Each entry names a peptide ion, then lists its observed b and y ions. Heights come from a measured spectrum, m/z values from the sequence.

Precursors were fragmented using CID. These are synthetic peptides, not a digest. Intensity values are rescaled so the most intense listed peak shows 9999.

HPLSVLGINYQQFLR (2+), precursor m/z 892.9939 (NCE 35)
534.3035 <1111> = b5
647.3875 <3332> = b6
704.4090 <1111> = b7
749.3961 <9999> = b13++
805.9381 <2221> = b14++
817.4930 <2221> = b8
824.4645 <8886> = y14++
854.4519 <2221> = y6
968.4948 <3332> = y7
1081.5789 <2221> = y8
1138.6003 <4443> = y9
1251.6844 <2221> = y10
1437.7849 <4443> = y12
1550.8689 <7778> = y13

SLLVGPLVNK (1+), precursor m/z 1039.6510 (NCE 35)
314.2074 <200> = b3
360.2242 <700> = y3
413.2758 <300> = b4
470.2973 <100> = b5
473.3082 <200> = y4
567.3501 <500> = b6
570.3610 <3300> = y5
627.3824 <9999> = y6
680.4341 <1500> = b7
726.4509 <3601> = y7
779.5026 <2099> = b8
839.5349 <2800> = y8
893.5455 <800> = b9
952.6190 <300> = y9

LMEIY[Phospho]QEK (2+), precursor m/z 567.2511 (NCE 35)
245.1318 <3899> = b2
276.1554 <600> = y2
324.1255 <600> = y4++
374.1744 <3798> = b3
404.2140 <700> = y3
445.1888 <1999> = y6++
487.2585 <2700> = b4
510.7090 <6401> = y7++
647.2437 <6498> = y4
730.2881 <900> = b5
760.3277 <7597> = y5
858.3467 <600> = b6
889.3703 <9999> = y6
987.3893 <1400> = b7
1020.4108 <1999> = y7

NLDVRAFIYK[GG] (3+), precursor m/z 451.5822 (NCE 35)
212.6132 <300> = y2++
228.1343 <2199> = b2
261.1557 <1200> = y1
269.1552 <300> = y3++
343.1612 <400> = b3
408.7218 <800> = b7++
424.2191 <3300> = y2
442.2296 <1000> = b4
465.2638 <800> = b8++
505.7927 <2300> = y7++
537.3031 <700> = y3
546.7955 <300> = b9++
563.3062 <9999> = y8++
619.8482 <1600> = y9++
669.3679 <100> = b6
755.4086 <700> = y5
816.4363 <400> = b7
929.5203 <200> = b8

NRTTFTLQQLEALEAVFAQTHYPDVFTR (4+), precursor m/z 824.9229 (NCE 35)
367.6952 <100> = y6++
372.1990 <100> = b3
417.7271 <300> = b7++
449.2269 <200> = y7++
473.2467 <600> = b4
481.7563 <600> = b8++
517.7563 <300> = y8++
522.3035 <600> = y4
527.6000 <200> = y13+++
545.7856 <1500> = b9++
568.2802 <500> = y9++
594.2933 <400> = y15+++
602.3276 <2700> = b10++
620.3151 <800> = b5
631.9880 <200> = y16+++
632.3094 <1400> = y10++
637.3304 <300> = y5
666.8489 <1700> = b11++
667.8280 <3701> = y11++
702.3675 <2900> = b12++
721.3628 <1000> = b6
734.3832 <1300> = y6
736.3759 <1000> = y19+++
741.3622 <5400> = y12++
758.9095 <2800> = b13++
779.0621 <800> = y20+++
790.8964 <2600> = y13++
800.7484 <400> = b21+++
834.4468 <1100> = b7
855.1028 <300> = b22+++
858.9494 <2300> = b15++
887.4537 <300> = b23+++
890.9363 <9999> = y15++
893.1255 <800> = y23+++
897.4465 <800> = y7
908.4836 <1800> = b16++
925.7961 <400> = b24+++
942.1483 <500> = y24+++
947.4783 <6201> = y16++
958.8189 <200> = b25+++
962.5054 <1400> = b8
982.0178 <1400> = b17++
982.9969 <6801> = y17++
1007.8417 <200> = b26+++
1009.5134 <800> = y26+++
1017.5364 <1400> = b18++
1034.5054 <500> = y8
1041.5243 <200> = b27+++
1047.5182 <8998> = y18++
1061.5471 <200> = y27+++
1081.5657 <400> = b19++
1090.5640 <900> = b9
1104.0602 <3999> = y19++
1132.0895 <600> = b20++
1135.5531 <400> = y9
1168.0895 <2300> = y20++
1203.6481 <300> = b10
1232.1188 <800> = y21++
1332.6907 <200> = b11

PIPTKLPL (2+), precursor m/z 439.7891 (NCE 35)
211.1441 <3501> = b2
229.1547 <200> = y2
308.1969 <200> = b3
334.7207 <1999> = y6++
374.2418 <100> = b7++
650.4236 <200> = b6
668.4341 <9999> = y6

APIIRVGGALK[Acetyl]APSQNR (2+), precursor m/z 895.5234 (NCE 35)
282.1812 <600> = b3
289.1619 <200> = y2
382.7425 <600> = b8++
395.2653 <400> = b4
417.2205 <600> = y3
418.2610 <200> = b9++
474.8031 <100> = b10++
478.2696 <600> = y8++
504.2525 <600> = y4
513.7881 <600> = y9++
542.2989 <1000> = y10++
551.3664 <3501> = b5
559.8558 <500> = b11++
570.8096 <500> = y11++
595.3744 <900> = b12++
601.3052 <7299> = y5
620.3439 <1000> = y12++
643.9008 <300> = b13++
650.4348 <1500> = b6
672.3423 <3701> = y6
687.4168 <600> = b14++
698.3944 <1899> = y13++
707.4563 <1700> = b7
751.4461 <800> = b15++
754.9364 <1300> = y14++
764.4777 <1600> = b8
808.4676 <1200> = b16++
811.4785 <1100> = y15++
835.5148 <1999> = b9
842.4479 <4099> = y7
860.0048 <2099> = y16++
948.5989 <1899> = b10
955.5320 <2099> = y8
1026.5691 <1100> = y9
1083.5906 <2900> = y10
1118.7045 <5800> = b11
1140.6119 <8598> = y11
1189.7416 <9999> = b12
1239.6804 <7797> = y12
1286.7943 <800> = b13
1373.8263 <900> = b14
1395.7815 <300> = y13
1501.8849 <800> = b15
1508.8656 <100> = y14
1615.9279 <2800> = b16

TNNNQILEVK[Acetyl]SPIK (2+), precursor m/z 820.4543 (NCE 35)
357.2496 <1400> = y3
444.2816 <6201> = y4
572.2423 <1100> = b5
598.8661 <100> = y10++
614.3872 <5497> = y5
655.8876 <200> = y11++
685.3264 <1700> = b6
713.4556 <6401> = y6
747.4016 <300> = b13++
769.9305 <300> = y13++
798.4105 <1300> = b7
842.4982 <5898> = y7
927.4531 <1000> = b8
955.5823 <9999> = y8
1026.5215 <1500> = b9
1068.6664 <4399> = y9
1196.7249 <4899> = y10
1283.6591 <900> = b11
1310.7678 <1100> = y11
1424.8108 <500> = y12
1493.7958 <600> = b13

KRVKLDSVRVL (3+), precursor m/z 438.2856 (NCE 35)
132.1019 <132> = y1
231.1703 <263> = y2
256.6870 <789> = b4++
285.2033 <263> = b2
287.1896 <395> = y5++
313.2290 <1710> = b5++
344.7030 <132> = y6++
370.7425 <7499> = b6++
384.2718 <921> = b3
387.2714 <1448> = y3
401.2451 <8422> = y7++
414.2585 <658> = b7++
463.7927 <263> = b8++
486.3398 <1842> = y4
512.3667 <2632> = b4
514.8268 <395> = y9++
541.8433 <658> = b9++
573.3719 <9999> = y5
591.3775 <658> = b10++
592.8773 <921> = y10++
625.4508 <263> = b5
688.3988 <4472> = y6
801.4828 <658> = y7